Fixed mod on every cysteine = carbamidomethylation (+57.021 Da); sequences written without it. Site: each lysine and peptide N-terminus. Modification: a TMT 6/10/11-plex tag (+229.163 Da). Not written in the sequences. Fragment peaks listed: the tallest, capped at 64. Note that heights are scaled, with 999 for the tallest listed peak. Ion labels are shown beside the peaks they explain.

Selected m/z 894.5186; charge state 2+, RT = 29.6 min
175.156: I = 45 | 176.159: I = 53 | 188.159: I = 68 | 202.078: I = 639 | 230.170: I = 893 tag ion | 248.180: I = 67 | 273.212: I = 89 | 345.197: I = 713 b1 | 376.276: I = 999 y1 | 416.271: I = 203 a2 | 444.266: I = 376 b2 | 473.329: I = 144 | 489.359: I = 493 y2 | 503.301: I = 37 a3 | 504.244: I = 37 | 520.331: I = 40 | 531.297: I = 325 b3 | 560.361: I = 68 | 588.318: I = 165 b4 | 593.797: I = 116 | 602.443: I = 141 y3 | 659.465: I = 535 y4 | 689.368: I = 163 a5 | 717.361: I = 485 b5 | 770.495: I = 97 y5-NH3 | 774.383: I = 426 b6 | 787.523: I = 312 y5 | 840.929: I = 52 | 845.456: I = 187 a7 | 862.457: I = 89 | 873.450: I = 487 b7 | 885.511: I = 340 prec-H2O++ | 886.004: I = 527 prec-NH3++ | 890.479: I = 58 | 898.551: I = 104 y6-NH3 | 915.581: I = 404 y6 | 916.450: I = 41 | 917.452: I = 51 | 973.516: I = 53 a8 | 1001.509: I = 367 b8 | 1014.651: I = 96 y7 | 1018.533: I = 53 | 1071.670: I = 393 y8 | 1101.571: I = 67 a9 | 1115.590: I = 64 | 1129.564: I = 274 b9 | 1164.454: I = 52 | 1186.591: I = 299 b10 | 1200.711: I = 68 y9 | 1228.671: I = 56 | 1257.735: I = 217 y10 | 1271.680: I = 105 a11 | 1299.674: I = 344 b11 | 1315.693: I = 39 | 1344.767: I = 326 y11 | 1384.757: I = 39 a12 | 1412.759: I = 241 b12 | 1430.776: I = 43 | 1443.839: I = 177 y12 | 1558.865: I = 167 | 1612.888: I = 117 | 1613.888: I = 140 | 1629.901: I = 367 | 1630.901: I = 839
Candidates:
1. DVSGEGVQQGLLK (confidence 99%)
Modified residues: only the fixed ones
Calculated mass: 1787.0195 Da
Mass error: +1.8 ppm
Matched intensity: 76%
Bond coverage: 12 of 12
Precursor neutral mass: 1787.023 Da
Order not fixed by the main ion series: none

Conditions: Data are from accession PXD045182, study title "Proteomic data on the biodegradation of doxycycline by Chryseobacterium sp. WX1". Species: Chryseobacterium sp. P567. Experimental condition: strain: WX1; material: cells; time: 24 h; medium: doxycycline degradation medium. Cleaved with trypsin. Spectra from Orbitrap Exploris 480, fragmentation method HCD.